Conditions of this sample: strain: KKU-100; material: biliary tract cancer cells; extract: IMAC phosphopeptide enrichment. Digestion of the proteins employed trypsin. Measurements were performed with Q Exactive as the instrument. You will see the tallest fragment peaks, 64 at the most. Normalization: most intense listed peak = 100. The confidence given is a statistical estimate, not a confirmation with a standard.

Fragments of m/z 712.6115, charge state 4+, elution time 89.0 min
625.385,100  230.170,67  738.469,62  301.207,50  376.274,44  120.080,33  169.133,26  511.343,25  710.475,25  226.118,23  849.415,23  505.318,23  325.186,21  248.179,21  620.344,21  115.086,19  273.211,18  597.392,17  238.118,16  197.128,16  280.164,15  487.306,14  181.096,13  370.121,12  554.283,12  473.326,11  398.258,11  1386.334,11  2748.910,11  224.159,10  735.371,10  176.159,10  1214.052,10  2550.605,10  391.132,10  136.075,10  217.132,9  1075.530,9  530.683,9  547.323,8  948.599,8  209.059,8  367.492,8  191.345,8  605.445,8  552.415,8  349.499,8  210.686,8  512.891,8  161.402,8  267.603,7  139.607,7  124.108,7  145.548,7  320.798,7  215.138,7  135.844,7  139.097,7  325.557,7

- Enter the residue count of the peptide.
  It contains 21 residues.

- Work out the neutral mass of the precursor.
  The expression (m/z − 1.00728) × 4 evaluates to 2846.417 Da.

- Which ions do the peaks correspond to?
  376.274 (y1 +K[TMT6plex]), 505.318 (y2 +E), 620.344 (y3 +D), 735.371 (y4 +D), 849.415 (y5 +N), 301.207 (b1 +[TMT6plex]-A), 398.258 (b2 +P), 511.343 (b3 +L), 625.385 (b4 +N), 738.469 (b5 +I), 487.306 (y2-H2O), 273.211 (a1), 597.392 (a4), 710.475 (a5), 169.133 (internal-PV-CO), 197.128 (internal-PV), 226.118 (internal-PQ), 325.186 (internal-PLN), 554.283 (internal-PVLED), 120.080 (immonium F), 230.170 (cleaved tag)

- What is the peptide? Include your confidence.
  [TMT6plex]-APLNIPGT[Phospho]PVLEDFPQNDDEK[TMT6plex]
P(correct): 99%

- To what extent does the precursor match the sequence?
  Calculated m/z: 712.6109; error: +0.8 ppm.

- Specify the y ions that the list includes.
  y1, y2, y3, y4 and y5.